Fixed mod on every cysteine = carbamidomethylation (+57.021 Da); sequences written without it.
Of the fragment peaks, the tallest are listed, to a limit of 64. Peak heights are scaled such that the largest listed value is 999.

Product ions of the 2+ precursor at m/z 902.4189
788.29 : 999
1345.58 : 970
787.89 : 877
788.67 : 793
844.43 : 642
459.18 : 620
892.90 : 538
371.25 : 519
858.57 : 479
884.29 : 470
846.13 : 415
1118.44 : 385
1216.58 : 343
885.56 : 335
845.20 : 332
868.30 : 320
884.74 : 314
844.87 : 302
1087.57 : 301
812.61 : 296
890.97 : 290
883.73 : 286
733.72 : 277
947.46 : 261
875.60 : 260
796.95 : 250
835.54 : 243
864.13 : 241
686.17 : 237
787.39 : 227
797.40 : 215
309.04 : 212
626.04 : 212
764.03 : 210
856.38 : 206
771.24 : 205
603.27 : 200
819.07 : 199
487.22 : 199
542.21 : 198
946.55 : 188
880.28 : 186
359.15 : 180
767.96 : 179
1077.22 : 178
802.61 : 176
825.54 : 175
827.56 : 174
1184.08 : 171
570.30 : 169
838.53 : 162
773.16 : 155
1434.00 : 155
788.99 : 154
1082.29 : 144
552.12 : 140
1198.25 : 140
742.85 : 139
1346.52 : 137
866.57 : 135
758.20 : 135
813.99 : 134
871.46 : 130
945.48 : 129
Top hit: KLEGEESNEAEEPSQK
Est. probability: 99%
Close rivals: n/a
Mods: none; Elemental formula: C73H118N20O33; Monoisotopic mass: 1802.8170 Da; Explained intensity: 27%; Bond coverage: 7 of 15; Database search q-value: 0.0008; Protein match: UBP1-associated protein 2A (UBA2A, Q9LES2); Organism: Arabidopsis thaliana; Residues whose order the peaks leave open: L2-E3, G4-E6, S7-E9, P13-K16
Peaks accounted for: 371.25: b(3), 459.18: y(4), 570.30: y(5)-H2O, 686.17: b(6), 773.16: b(7) or y(14)-H2O(2+), 788.29: y(7), 838.53: y(15)(2+), 1087.57: b(10), 1118.44: y(10), 1216.58: b(11), 1345.58: b(12), 1346.52: b(12) iso1

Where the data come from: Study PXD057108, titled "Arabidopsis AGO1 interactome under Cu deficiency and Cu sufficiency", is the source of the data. The sample analysed here came from Arabidopsis thaliana. Sample details: strain: Col-0; material: seedlings; time: 12 days growth; extract: Strep-Tactin affinity purification of TST-AGO1 complexes. Protease for the digest: trypsin. Spectra were recorded on Orbitrap Fusion using CID fragmentation. MS2 resolution: low (0.5 m/z tolerance).